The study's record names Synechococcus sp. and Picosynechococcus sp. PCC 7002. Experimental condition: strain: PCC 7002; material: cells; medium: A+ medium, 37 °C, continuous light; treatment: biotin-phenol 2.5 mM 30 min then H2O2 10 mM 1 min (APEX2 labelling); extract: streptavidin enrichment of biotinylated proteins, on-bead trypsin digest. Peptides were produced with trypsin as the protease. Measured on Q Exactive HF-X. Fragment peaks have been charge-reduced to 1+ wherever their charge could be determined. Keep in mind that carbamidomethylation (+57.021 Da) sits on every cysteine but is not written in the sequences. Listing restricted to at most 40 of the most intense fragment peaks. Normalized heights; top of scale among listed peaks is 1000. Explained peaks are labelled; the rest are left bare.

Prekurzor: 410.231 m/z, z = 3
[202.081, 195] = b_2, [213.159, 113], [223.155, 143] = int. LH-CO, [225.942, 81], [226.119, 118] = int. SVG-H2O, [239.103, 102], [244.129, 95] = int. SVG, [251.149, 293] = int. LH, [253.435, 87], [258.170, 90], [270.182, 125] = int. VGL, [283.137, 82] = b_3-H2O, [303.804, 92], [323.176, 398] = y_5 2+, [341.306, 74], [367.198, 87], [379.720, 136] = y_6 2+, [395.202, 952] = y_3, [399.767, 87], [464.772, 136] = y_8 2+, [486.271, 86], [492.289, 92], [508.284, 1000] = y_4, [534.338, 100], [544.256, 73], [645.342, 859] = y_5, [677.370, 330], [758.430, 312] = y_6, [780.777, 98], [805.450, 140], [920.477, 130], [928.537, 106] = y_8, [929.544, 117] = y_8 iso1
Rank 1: NSVGLLHIGYR
Est. probability: 99%
Modifications: none
Chemical formula: C55H89N17O15
Calculated monoisotopic mass: 1227.6724 Da
Matched intensity: 73%
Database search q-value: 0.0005
Protein: Photosystem II assembly lipoprotein Ycf48 (ycf48, Q8RSW4)
Neutral mass: 1227.671 Da
Residues whose order the peaks leave open: N1-S2, G4-L5, G9-R11